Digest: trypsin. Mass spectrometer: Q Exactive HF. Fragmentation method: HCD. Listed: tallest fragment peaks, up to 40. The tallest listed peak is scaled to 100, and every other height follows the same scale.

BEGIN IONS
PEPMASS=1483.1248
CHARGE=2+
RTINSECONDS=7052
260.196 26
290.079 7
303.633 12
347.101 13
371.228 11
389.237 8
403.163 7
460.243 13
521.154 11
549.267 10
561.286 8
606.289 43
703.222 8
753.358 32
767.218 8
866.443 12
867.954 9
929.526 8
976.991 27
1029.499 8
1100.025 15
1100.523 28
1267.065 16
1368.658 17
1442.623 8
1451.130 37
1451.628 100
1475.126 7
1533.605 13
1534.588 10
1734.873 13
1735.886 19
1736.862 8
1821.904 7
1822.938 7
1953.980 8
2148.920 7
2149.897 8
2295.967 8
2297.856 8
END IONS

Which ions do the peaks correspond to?
1451.628 is precursor-CH4SO++ iso1, 606.289 is y5+, 1451.130 is precursor-CH4SO++, 753.358 is y6+, 1100.523 is y18++ iso1, 976.991 is y16++, 260.196 is y2+, 1735.886 is y14+ iso1, 1368.658 is y11+, 1100.025 is y18++, 347.101 is int GC(+57.02)E, 1533.605 is b13-CH4SO+, 1734.873 is y14+, 866.443 is y7+, 371.228 is y3-H2O+, 521.154 is b4+, 549.267 is y4+, 867.954 is y14++, 1029.499 is y8+, 767.218 is b6+, 703.222 is b6-CH4SO+, 389.237 is y3+, 2295.967 is b19-CH4SO+, 290.079 is int C(+57.02)E, 1821.904 is y15+, 403.163 is int C(+57.02)EL

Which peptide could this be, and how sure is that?
1. (+42.01)-M(+15.99)EDSMDMDMSPLRPQNYLFGC(+57.02)ELK - fairly confident
2. (+42.01)-MEDSM(+15.99)DMDMSPLRPQNYLFGC(+57.02)ELK - doubtful

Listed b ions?
b4 and b6.

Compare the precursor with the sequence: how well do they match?
The error is -4.1 ppm, given a calculated m/z of 1483.1309.